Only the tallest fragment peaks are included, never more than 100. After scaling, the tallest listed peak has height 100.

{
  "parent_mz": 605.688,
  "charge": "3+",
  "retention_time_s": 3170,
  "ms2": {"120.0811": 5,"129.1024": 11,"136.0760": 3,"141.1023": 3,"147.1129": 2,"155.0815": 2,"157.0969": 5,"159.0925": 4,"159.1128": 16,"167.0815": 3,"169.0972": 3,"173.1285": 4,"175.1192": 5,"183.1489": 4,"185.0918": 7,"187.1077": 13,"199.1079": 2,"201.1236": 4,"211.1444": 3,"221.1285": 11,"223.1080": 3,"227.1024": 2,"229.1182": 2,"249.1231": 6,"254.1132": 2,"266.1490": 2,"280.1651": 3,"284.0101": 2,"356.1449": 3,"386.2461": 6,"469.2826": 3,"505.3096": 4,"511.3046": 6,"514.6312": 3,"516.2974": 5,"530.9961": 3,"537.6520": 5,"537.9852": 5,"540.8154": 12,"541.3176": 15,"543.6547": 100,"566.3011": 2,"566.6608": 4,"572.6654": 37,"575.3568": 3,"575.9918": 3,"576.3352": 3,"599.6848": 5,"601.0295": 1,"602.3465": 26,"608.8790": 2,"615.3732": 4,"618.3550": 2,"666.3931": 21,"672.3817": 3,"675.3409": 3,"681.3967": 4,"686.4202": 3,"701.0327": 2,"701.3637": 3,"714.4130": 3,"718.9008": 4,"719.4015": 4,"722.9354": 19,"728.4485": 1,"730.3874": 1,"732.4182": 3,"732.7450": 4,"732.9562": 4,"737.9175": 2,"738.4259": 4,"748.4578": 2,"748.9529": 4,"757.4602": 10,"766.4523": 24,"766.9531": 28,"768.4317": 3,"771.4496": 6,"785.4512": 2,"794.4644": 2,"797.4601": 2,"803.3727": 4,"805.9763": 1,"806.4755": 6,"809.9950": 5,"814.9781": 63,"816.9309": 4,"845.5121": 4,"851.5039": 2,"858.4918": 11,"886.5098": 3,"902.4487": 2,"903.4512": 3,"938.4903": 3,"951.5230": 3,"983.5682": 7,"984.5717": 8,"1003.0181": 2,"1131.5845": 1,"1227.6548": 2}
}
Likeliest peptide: VSPSLKGFLDRLLVRD
Posterior probability: 99%
Alternative assignments: none
Chemical formula: C82H139N23O23
Theoretical neutral mass: 1814.0414 Da
Bonds covered: 8 of 15
Protein match: Serine/threonine-protein kinase PAK 4 (PAK4, O96013)
Location: 541-556
Protein's organism: Homo sapiens
Neutral mass: 1814.042 Da
Order taken from the database: G7-L9, R11-D16
Peak identities: y6++ at 386.25 | y7+ at 886.51 | y10++ at 602.35 | y11++ at 666.39 | y12++ at 722.94 | y13++ at 766.45 | y13+++ at 511.30 | y14++ at 814.98 | y14+++ at 543.65 | y15++ at 858.49 | y15+++ at 572.67 | b2+ at 187.11 | y14-H2O++ at 805.98 | b2-H2O+ at 169.10 | b3-H2O+ at 266.15 | a2+ at 159.11 | prec-H2O+++ at 599.68 | F immonium at 120.08 | y13++ M+1 at 766.95

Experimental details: The sample was taken from Homo sapiens. Fragmentation used: HCD.